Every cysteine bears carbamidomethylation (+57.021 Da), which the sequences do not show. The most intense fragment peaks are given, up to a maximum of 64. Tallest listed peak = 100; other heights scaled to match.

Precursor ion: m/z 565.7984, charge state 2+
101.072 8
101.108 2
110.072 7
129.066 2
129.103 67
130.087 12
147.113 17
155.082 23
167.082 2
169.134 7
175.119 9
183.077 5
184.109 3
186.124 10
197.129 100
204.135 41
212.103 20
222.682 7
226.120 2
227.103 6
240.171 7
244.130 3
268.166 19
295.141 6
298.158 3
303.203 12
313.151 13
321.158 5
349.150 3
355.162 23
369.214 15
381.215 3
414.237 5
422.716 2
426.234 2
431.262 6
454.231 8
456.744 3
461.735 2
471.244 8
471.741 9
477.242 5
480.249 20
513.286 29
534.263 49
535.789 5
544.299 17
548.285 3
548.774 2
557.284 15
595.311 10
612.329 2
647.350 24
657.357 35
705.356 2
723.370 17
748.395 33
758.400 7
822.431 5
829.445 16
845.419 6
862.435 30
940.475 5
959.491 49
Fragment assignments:
ion	m/z
Imm-K	101.108
y1	175.119
internal PNT-H2O	295.141
internal PNT	313.151
y8-H2O²⁺	422.716
internal PNTL	426.234
y9-H2O²⁺	471.244
y9-NH3²⁺	471.741
y4	477.242
y9²⁺	480.249
y5	534.263
precursor-NH3²⁺	557.284
y6	647.350
y7	748.395
y8-NH3	845.419
y8	862.435
y9	959.491
Best match: [+43.0058]-KPNTLGSNTR
Confidence: 0.99
Mods: carbamylation on the N-terminus
Monoisotopic mass: 1129.5840 Da
Error: -1.5 ppm
Matched intensity: 32%
Neutral mass: 1129.582 Da
Order taken from the database: S7-T9

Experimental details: Species of origin: Homo sapiens. Experimental condition: material: liver tissue; method: LC-MS/MS, Q Exactive HF. Protease: trypsin. Which fragmentation method? HCD.